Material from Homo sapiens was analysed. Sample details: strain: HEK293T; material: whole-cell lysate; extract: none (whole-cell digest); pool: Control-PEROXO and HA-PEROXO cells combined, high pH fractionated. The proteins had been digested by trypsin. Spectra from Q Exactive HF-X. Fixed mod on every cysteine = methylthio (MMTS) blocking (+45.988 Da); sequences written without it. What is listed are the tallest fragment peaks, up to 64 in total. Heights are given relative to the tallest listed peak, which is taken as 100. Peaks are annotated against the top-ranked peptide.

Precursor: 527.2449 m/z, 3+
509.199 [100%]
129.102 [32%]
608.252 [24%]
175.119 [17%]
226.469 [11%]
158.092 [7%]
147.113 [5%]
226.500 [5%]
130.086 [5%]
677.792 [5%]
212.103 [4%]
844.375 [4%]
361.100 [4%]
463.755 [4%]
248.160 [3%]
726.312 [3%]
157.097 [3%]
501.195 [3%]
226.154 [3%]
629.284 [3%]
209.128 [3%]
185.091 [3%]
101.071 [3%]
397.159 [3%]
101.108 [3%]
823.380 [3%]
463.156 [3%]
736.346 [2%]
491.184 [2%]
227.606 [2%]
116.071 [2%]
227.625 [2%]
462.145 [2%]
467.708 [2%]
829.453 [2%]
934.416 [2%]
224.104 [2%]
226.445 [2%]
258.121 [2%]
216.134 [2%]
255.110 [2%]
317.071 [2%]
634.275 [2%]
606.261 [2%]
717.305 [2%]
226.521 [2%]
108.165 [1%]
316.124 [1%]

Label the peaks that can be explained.
m/z 147.113: y1 +K
m/z 248.160: y2 +T
m/z 397.159: y3 +C
m/z 608.252: y5 +PN
m/z 736.346: y6 +K
m/z 823.380: y7 +S
m/z 634.275: y12++
m/z 677.792: y13++ +S
m/z 726.312: y14++ +P
m/z 226.154: b2 +KP
m/z 157.097: b3++ +S
m/z 629.284: b7
m/z 844.375: b9 +QS
m/z 717.305: b14++
m/z 129.102: y1-H2O
m/z 130.086: y1-NH3
m/z 116.071: y2-NH3++
m/z 934.416: y8-NH3
m/z 467.708: y8-NH3++
m/z 209.128: b2-NH3
m/z 101.108: a1
m/z 361.100: PNC internal
m/z 462.145: PNCT internal
m/z 501.195: PSGSGD internal
m/z 101.071: immonium Q

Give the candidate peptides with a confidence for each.
  KPSGSGDQSKPNCTK (99%)

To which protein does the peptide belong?
DnaJ homolog subfamily B member 14 (DNAJB14, Q8TBM8), residues 65 to 79.

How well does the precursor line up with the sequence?
Calculated m/z: 527.2450; error: -0.1 ppm.

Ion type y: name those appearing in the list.
y1, y2, y3, y5, y6, y7, y12, y13 and y14.